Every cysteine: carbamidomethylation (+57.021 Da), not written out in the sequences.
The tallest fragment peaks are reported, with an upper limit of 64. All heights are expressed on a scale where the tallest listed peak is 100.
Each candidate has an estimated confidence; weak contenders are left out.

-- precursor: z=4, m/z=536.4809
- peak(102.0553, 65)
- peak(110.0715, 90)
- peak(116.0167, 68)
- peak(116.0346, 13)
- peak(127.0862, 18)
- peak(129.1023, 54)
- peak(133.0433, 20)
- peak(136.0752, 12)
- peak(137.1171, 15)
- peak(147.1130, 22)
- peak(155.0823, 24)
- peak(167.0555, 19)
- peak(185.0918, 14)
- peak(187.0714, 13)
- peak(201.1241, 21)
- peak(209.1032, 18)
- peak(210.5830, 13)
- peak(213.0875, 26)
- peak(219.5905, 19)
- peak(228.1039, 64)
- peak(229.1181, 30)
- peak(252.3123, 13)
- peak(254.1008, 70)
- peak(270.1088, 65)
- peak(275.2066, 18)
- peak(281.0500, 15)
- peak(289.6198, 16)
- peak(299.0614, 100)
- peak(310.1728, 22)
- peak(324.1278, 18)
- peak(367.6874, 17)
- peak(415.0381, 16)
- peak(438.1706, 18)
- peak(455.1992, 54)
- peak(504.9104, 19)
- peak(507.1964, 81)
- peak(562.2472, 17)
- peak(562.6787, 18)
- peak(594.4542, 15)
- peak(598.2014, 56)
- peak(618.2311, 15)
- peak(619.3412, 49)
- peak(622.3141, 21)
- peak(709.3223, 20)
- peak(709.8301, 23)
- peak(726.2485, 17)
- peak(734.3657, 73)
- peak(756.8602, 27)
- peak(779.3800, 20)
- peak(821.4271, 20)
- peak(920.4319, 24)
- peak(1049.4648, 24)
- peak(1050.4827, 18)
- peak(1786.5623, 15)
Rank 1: HADNCAGPDGVEGEN(+0.98)GGETKK
How sure: 99%
Formula: C84H131N27O37S
Calculated mass: 2141.8920 Da
Share of listed intensity explained: 45%
Backbone bonds with an ion: 11 of 20
Species: Homo sapiens
Observed mass: 2141.894 Da
Ion assignments: 102.0553 [E immonium]; 110.0715 [H immonium]; 129.1023 [y1-H2O]; 133.0433 [C(cam) immonium]; 147.1130 [y1]; 209.1032 [b2]; 210.5830 [b4-H2O^2]; 219.5905 [b4^2]; 270.1088 [int. GPD]; 275.2066 [y2]; 310.1728 [y6^2]; 324.1278 [b3]; 367.6874 [y7^2]; 438.1706 [b4]; 598.2014 [b5]; 619.3412 [y6]; 709.3223 [y14^2]; 709.8301 [y14^2 iso1]; 726.2485 [b7]; 734.3657 [y7]; 920.4319 [y9]; 1049.4648 [y10]

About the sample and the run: Sample origin: Homo sapiens. Sample conditions: material: formalin-fixed paraffin-embedded tumor tissue; clinical group: diffuse large B-cell lymphoma; mixed: patient tumor and super-SILAC cell line standard; extract: tryptic peptides, strong anion exchange fractionation. The peptides result from digestion with trypsin. Fragmentation type: HCD.